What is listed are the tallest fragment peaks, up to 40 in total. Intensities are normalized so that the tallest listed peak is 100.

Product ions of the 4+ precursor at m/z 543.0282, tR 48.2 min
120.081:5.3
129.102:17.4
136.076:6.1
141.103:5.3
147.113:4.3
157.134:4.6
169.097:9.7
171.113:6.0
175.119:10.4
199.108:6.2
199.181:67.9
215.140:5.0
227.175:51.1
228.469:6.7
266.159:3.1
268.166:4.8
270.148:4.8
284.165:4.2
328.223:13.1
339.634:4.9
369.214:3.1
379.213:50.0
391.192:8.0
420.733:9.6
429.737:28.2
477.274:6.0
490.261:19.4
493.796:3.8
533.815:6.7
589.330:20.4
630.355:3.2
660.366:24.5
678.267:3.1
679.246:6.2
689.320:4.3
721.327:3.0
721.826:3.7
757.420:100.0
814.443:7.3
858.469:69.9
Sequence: QWHEDITQDLRNHLVHK (60%); or another sequence or form (40%)
Precursor neutral mass: 2168.084 Da
Fragment ions:
120.081:5.3 <unassigned>
129.102:17.4 <y1-H2O>
136.076:6.1 <unassigned>
141.103:5.3 <unassigned>
147.113:4.3 <y1>
157.134:4.6 <unassigned>
169.097:9.7 <unassigned>
171.113:6.0 <unassigned>
175.119:10.4 <unassigned>
199.108:6.2 <unassigned>
199.181:67.9 <unassigned>
215.140:5.0 <unassigned>
227.175:51.1 <unassigned>
228.469:6.7 <unassigned>
266.159:3.1 <y2-H2O>
268.166:4.8 <unassigned>
270.148:4.8 <unassigned>
284.165:4.2 <unassigned>
328.223:13.1 <unassigned>
339.634:4.9 <b5-H2O^2>
369.214:3.1 <unassigned>
379.213:50.0 <unassigned>
391.192:8.0 <unassigned>
420.733:9.6 <unassigned>
429.737:28.2 <unassigned>
477.274:6.0 <unassigned>
490.261:19.4 <unassigned>
493.796:3.8 <unassigned>
533.815:6.7 <unassigned>
589.330:20.4 <unassigned>
630.355:3.2 <y10^2>
660.366:24.5 <unassigned>
678.267:3.1 <b5-H2O>
679.246:6.2 <b5-NH3>
689.320:4.3 <unassigned>
721.327:3.0 <unassigned>
721.826:3.7 <unassigned>
757.420:100.0 <unassigned>
814.443:7.3 <unassigned>
858.469:69.9 <unassigned>
Further peaks fit a co-eluting peptide: LITPAVVSER (2+, m/z 542.82): y1 175.119, b2 227.175, b3 328.223, y3 391.192, y4 490.261, y5 589.330, y6 660.366, y7 757.420, y8 858.469

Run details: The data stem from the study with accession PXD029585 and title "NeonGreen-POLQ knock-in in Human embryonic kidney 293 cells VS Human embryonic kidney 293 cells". Sample: Homo sapiens. Experimental condition: strain: HEK-293T; material: nuclear extract; extract: mNeonGreen-Trap immunoprecipitation. Enzyme used for proteolysis: trypsin. MS instrument: Orbitrap Exploris 480 | fragmentation: HCD.